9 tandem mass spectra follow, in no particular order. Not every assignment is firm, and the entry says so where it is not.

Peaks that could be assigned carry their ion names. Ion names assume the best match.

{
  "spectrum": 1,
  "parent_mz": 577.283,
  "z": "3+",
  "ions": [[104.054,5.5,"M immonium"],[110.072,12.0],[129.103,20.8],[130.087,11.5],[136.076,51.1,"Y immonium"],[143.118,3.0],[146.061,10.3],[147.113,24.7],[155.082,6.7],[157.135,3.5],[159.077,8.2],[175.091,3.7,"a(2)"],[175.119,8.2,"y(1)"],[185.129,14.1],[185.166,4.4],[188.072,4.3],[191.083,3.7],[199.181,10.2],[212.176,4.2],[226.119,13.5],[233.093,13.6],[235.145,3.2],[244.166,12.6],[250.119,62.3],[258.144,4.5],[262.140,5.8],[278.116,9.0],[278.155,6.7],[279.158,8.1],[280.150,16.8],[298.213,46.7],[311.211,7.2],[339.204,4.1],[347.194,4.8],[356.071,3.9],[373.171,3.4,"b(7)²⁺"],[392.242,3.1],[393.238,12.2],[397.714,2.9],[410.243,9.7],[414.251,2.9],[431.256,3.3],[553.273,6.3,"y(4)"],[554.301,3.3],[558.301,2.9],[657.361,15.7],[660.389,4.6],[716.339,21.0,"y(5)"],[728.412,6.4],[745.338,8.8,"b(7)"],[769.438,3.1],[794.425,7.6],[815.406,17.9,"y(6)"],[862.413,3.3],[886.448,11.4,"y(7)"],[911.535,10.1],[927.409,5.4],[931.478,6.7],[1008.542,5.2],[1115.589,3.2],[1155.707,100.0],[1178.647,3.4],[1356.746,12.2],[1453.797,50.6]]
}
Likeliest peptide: MANKGENVAVYNYTR
Probability: 85%
Alternatives: none close
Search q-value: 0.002 | Species: Bacillus subtilis | Specificity: one end was not made by the enzyme | Order taken from the database: M1-N7, N12-T14

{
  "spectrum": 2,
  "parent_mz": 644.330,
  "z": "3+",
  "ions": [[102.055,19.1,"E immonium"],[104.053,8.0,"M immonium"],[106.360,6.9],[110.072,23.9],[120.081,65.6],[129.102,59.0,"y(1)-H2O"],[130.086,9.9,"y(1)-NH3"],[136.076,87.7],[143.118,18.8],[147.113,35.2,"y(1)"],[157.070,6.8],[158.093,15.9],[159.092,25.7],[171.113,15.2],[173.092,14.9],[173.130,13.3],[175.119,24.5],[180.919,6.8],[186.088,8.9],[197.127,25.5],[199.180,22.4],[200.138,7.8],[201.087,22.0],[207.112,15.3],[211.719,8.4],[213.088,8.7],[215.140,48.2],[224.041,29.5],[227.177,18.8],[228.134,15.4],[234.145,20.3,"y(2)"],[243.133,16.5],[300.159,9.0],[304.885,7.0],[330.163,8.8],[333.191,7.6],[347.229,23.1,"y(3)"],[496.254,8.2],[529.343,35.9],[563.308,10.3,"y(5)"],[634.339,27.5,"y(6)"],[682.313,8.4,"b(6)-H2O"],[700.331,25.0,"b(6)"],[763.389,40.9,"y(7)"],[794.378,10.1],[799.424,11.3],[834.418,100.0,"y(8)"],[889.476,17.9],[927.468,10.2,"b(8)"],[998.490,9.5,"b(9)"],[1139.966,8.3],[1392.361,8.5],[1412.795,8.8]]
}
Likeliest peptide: MN(-17.03)KTELINAVAEASELSK
Probability: 65%
Alternatives: none close

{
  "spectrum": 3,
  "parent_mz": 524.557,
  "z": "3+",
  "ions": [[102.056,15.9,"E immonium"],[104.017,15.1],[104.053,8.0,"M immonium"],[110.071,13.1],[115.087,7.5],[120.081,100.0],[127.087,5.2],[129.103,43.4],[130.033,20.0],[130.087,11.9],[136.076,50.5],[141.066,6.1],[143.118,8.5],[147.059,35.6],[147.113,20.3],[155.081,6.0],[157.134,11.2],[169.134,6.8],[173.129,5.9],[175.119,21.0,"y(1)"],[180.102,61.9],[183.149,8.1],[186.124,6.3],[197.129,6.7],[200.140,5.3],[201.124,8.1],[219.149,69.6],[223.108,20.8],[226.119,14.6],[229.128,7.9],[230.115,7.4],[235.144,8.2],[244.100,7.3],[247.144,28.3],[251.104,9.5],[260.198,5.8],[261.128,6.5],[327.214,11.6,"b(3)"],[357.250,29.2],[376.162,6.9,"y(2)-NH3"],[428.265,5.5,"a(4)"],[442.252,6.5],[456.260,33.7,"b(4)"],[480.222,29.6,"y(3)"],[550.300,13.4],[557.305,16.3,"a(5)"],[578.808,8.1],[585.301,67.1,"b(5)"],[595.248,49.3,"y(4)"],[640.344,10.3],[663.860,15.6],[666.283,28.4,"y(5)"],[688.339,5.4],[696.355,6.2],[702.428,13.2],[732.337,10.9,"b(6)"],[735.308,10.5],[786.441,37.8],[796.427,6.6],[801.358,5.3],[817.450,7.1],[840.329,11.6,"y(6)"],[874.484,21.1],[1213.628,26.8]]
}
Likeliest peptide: RGLEEM[+15.9949]C[+71.0371]ADSW[+31.9898]R
Probability: 40%
Alternatives: none close

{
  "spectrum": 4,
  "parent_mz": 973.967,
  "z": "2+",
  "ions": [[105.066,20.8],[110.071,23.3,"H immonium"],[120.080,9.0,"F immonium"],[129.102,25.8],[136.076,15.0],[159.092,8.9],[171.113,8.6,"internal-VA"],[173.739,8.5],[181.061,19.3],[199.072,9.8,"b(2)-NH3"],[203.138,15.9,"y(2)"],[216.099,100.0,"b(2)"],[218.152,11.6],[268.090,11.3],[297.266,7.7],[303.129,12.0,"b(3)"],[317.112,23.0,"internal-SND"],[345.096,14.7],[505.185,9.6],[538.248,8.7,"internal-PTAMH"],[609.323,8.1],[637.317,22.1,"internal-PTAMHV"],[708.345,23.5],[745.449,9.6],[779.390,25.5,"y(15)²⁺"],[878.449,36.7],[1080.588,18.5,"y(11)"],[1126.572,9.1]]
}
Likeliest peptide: SQSSNDTFPTAMHVAAVLA
Probability: 85%
Alternatives: none close
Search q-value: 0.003 | Species: Bacillus subtilis | Specificity: one end was not made by the enzyme | Order taken from the database: S1-Q2, N5-F8, P9-V17, L18-A19

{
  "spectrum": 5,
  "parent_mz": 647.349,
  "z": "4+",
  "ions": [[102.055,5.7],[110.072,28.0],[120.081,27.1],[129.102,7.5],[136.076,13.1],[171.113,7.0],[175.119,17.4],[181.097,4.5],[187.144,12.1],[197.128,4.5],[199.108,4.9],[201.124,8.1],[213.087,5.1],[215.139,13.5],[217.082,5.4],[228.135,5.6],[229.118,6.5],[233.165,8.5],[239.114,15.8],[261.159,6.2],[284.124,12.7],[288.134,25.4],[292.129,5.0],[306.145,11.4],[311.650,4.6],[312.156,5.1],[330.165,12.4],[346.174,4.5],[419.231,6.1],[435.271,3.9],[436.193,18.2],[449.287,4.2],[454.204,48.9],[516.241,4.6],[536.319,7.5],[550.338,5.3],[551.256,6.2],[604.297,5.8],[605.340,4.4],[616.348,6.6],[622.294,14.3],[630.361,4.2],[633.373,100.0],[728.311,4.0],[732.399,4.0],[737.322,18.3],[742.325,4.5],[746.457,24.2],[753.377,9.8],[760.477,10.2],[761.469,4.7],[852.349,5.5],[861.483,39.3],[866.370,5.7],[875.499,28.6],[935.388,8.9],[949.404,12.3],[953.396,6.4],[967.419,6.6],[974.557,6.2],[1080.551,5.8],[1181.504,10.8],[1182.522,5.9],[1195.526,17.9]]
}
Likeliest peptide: unknown

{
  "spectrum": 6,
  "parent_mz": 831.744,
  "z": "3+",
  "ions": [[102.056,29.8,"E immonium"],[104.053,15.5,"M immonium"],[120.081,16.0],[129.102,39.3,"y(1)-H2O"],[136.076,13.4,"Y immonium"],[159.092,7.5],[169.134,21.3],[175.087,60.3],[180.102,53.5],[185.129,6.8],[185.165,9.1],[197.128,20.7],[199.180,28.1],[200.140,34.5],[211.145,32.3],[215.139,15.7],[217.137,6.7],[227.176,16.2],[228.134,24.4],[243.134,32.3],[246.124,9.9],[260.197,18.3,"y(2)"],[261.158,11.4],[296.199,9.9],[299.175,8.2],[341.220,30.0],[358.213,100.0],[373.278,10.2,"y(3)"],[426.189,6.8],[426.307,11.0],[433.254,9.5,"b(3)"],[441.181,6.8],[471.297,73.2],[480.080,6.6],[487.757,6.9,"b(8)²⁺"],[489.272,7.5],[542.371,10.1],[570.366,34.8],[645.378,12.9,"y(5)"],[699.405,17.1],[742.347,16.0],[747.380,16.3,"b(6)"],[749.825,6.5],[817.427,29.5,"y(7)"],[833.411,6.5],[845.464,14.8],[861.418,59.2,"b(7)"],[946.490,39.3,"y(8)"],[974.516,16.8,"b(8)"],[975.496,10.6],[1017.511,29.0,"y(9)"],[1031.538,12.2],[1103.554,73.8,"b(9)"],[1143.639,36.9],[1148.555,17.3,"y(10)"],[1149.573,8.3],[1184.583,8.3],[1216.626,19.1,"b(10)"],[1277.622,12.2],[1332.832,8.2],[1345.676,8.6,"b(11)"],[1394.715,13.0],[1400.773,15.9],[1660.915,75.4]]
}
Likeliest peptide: RYLAENNIEIEMAEGDE(+14.02)ELLK
Probability: 45%
Alternatives: RYLAENNIEIEMAEGDEE(+14.02)LLK (45%)
The site of the modification is ambiguous.
Species: Bacillus subtilis

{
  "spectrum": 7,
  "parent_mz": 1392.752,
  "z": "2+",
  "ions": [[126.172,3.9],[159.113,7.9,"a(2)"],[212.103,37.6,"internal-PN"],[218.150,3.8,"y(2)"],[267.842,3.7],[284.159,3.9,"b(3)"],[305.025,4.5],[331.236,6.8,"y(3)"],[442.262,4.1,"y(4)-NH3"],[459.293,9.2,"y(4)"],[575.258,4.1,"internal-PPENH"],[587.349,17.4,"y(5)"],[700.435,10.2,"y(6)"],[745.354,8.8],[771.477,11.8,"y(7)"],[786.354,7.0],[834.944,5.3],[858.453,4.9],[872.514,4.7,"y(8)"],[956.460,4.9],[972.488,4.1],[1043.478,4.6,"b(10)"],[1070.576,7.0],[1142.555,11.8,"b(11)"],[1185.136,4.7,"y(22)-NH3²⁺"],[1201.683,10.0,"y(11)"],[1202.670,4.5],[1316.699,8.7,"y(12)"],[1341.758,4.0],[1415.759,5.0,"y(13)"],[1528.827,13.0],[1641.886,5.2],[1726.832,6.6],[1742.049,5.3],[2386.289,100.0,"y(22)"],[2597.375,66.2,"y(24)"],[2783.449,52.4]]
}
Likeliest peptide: SVPNPPENHAVILVDDTLTALQQLAK with an M+1 precursor
Probability: 99%
Alternatives: none close
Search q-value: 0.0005 | Species: Bacillus subtilis | Order taken from the database: S1-V2, P5-A10, D16-L18, A25-K26

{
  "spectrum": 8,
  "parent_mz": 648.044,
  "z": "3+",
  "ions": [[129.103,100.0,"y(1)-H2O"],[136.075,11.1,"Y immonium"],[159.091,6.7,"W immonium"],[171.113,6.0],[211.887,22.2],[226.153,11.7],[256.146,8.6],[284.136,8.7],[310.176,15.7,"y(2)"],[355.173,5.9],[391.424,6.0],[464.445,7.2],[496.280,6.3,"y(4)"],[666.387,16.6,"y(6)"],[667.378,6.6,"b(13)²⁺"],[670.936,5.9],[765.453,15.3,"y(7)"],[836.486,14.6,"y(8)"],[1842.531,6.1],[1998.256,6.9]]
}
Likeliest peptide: KLPKPTGTPWAVGLSVYK
Probability: 90%
Alternatives: none close
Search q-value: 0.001 | Species: Bacillus subtilis | Specificity: one end was not made by the enzyme | Order taken from the database: K1-W10, S15-V16, Y17-K18

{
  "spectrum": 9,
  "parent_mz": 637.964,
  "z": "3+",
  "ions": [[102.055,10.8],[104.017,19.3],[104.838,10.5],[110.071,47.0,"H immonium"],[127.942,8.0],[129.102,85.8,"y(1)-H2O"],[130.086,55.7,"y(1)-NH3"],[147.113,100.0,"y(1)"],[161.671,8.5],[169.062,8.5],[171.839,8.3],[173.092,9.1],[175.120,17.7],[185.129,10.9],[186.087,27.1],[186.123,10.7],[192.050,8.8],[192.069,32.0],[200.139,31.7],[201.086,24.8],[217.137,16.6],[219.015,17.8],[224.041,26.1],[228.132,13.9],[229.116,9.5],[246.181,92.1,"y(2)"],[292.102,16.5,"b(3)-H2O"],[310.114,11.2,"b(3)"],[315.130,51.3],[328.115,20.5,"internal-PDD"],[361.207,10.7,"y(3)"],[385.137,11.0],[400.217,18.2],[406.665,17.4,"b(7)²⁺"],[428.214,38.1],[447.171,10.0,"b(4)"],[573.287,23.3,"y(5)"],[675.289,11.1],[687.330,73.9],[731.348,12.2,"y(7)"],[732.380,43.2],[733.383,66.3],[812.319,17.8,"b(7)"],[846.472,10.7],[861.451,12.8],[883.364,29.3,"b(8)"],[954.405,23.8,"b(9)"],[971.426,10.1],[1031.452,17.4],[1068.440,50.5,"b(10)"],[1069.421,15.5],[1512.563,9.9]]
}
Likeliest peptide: DGHHVELAANIGTPDDVK + an aluminium ion in place of three protons (+23.958 Da) (site open)
Probability: 90%
Alternatives: none close
Species: Bacillus subtilis

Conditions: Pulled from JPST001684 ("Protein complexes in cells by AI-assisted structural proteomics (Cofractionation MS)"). Sample from Bacillus subtilis subsp. subtilis str. 168. Proteolysis was carried out with trypsin. MS/MS acquired on Q Exactive.